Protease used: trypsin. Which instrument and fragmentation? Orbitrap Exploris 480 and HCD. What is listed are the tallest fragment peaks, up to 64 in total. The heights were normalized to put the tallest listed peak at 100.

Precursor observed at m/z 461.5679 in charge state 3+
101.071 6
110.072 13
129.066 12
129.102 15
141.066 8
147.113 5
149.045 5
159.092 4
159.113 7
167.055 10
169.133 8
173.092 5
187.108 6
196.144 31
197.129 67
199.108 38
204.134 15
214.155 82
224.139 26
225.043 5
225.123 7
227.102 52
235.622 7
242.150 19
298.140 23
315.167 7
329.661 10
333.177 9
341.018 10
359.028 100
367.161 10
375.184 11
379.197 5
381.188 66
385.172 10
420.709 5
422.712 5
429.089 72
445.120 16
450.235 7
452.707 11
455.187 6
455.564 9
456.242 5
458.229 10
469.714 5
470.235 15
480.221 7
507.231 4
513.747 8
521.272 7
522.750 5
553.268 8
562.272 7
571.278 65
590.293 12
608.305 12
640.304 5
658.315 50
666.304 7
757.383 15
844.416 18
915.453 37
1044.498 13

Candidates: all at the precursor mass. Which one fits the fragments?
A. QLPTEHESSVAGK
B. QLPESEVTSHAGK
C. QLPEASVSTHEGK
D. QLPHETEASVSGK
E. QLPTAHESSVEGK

C, which is QLPEASVSTHEGK.

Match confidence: near certain
Peaks accounted for: 214.155 [a2] | 381.188 [y11+++] | 571.278 [y5] | 227.102 [PE internal] | 658.315 [y6] | 199.108 [PE-CO internal] | 915.453 [y9] | 224.139 [b2-H2O] | 298.140 [PEA internal] | 242.150 [b2] | 844.416 [y8] | 470.235 [y4] | 204.134 [y2] | 129.102 [y1-H2O] | 757.383 [y7] | 1044.498 [y10] | 110.072 [H immonium] | 608.305 [b6-H2O] | 458.229 [y9++] | 385.172 [PEAS internal] | 329.661 [y6++] | 333.177 [y3] | 455.564 [p-H2O+++] | 553.268 [y5-H2O] | 513.747 [y10-H2O++] | 562.272 [y11-H2O++] | 450.235 [b4-H2O] | 521.272 [b5-H2O] | 315.167 [y3-H2O] | 235.622 [y4++] | 225.123 [b2-NH3] | 455.187 [STHE internal] | 101.071 [a1] | 187.108 [y2-NH3] | 422.712 [y8++] | 522.750 [y10++] | 147.113 [y1] | 379.197 [y7++] | 640.304 [y6-H2O]